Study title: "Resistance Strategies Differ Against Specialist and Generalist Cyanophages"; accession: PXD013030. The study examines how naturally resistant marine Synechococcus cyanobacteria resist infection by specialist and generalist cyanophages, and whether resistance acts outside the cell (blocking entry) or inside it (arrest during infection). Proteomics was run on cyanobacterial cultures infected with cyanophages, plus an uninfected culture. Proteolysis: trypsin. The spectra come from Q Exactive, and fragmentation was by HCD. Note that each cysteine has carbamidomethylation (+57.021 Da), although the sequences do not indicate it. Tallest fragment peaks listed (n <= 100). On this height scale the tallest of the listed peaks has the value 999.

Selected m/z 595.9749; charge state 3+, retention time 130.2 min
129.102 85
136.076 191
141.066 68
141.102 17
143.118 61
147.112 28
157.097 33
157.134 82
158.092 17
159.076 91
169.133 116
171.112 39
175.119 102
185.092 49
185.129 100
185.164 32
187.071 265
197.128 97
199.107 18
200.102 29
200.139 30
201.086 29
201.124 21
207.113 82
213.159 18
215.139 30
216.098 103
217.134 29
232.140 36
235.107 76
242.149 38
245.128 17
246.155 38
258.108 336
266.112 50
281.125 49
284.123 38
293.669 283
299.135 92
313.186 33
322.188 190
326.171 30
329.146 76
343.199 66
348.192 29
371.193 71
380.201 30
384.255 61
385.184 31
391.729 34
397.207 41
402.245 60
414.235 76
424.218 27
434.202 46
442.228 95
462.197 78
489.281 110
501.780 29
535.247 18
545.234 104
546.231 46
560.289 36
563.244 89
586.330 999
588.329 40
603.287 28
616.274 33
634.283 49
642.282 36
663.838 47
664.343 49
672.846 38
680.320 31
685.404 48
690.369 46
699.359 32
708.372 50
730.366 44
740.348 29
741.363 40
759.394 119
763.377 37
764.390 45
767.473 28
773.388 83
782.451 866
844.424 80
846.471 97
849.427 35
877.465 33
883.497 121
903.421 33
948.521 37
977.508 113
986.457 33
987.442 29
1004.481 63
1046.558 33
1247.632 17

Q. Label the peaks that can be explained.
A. int. VG-CO = 129.10 | imm. Y = 136.08 | int. AV-CO = 143.12 | int. VG = 157.10 | int. AL-CO = 157.13 | y1-NH3+ = 158.09 | a2+ = 159.08 | int. PV-CO = 169.13 | int. AV = 171.11 | y1+ = 175.12 | int. PS = 185.09 | int. AL = 185.13 | b2+ = 187.07 | int. PV = 197.13 | int. TP = 199.11 | int. EA = 201.09 | y2+ = 232.14 | b3+ = 258.11 | int. PSN-H2O = 281.13 | y6++ = 293.67 | int. PSN = 299.14 | y7++ = 343.20 | b4+ = 371.19 | y8++ = 391.73 | y4+ = 402.25 | a5+ = 414.24 | b5-H2O+ = 424.22 | b5+ = 442.23 | int. PSNY = 462.20 | y5+ = 489.28 | int. PSNYT = 563.24 | y6+ = 586.33 | y13-H2O++ = 663.84 | y13-NH3++ = 664.34 | y13++ = 672.85 | y7+ = 685.40 | y14-H2O++ = 699.36 | y14++ = 708.37 | b8+ = 740.35 | y8+ = 782.45 | y9+ = 883.50 | b9+ = 903.42 | b10-H2O+ = 986.46 | b10-NH3+ = 987.44 | b10+ = 1004.48 | y10+ = 1046.56 | y12+ = 1247.63

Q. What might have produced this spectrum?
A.
1. GEALAPSNYTPVPSAVGR (very high, 99%)